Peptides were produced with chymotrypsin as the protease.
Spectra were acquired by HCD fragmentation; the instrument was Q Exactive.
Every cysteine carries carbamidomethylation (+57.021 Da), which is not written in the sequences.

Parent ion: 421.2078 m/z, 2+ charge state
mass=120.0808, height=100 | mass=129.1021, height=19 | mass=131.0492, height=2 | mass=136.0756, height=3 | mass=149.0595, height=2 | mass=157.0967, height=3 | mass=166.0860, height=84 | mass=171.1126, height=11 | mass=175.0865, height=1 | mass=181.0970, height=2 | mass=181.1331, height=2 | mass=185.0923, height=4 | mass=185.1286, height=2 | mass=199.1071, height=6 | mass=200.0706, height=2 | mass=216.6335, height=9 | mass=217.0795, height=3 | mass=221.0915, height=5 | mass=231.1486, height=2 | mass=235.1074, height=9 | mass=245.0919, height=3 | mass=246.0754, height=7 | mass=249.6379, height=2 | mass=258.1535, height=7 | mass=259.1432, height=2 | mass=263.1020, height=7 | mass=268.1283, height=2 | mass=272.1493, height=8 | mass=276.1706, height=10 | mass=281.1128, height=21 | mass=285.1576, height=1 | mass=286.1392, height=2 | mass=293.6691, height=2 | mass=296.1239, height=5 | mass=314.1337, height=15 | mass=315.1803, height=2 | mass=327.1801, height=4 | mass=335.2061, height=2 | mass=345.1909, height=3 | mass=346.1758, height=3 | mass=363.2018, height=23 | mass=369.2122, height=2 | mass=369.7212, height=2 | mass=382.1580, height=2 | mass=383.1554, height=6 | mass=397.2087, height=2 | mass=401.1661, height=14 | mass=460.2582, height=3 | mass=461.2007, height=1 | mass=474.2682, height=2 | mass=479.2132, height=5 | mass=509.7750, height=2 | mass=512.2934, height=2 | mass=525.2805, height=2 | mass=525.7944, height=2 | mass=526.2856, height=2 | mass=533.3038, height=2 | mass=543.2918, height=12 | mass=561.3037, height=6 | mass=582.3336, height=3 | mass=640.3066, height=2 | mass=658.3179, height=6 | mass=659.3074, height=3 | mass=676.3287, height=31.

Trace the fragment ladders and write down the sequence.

Converting the precursor at m/z 421.2078 (2+) to neutral mass gives 840.401 Da.

y ladder as read from the C-terminus, with water plus a proton (19.018) as the base:
y1 166.0860: +147.0682 = F
y2 281.1128: +115.0268 = D
y3 382.1580: +101.0452 = T
y4 479.2132: +97.0552 = P
Spacing between the final y ion and MH+: 362.20 = a gap that this step does not resolve

The b series goes from the N-terminus, and its starting value is a proton (1.007):
b2 276.1706: +275.1633 = maybe F + K; order not shown
b3 363.2018: +87.0312 = S
b4 460.2582: +97.0564 = P
b5 561.3037: +101.0455 = T
b6 676.3287: +115.0250 = D
How far from the last b ion to MH+ minus water? 147.07 = F

Reading, N- to C-terminus: <275.1633>SPTDF (unresolved stretches are given as masses).

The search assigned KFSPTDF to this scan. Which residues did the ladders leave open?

Gap 275.1633 -> KF (275.163)
Total: 840.402 Da calculated, 840.401 Da from the precursor.

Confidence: 99%
Interpreted peaks:
120.0808 imm(F)
157.0967 int. SP-CO
166.0860 y1
171.1126 int. PT-CO
181.0970 int. PT-H2O
185.0923 int. SP
199.1071 int. PT
217.0795 int. TD
235.1074 int. FS
259.1432 b2-NH3
263.1020 y2-H2O
268.1283 int. SPT-H2O
272.1493 b5-H2O(2+)
276.1706 b2
281.1128 y2
286.1392 int. SPT
296.1239 int. PTD-H2O
314.1337 int. PTD
335.2061 a3
345.1909 b3-H2O
346.1758 b3-NH3
363.2018 b3
382.1580 y3
401.1661 int. SPTD
460.2582 b4
461.2007 y4-H2O
479.2132 y4
533.3038 a5
543.2918 b5-H2O
561.3037 b5
658.3179 b6-H2O
659.3074 b6-NH3
676.3287 b6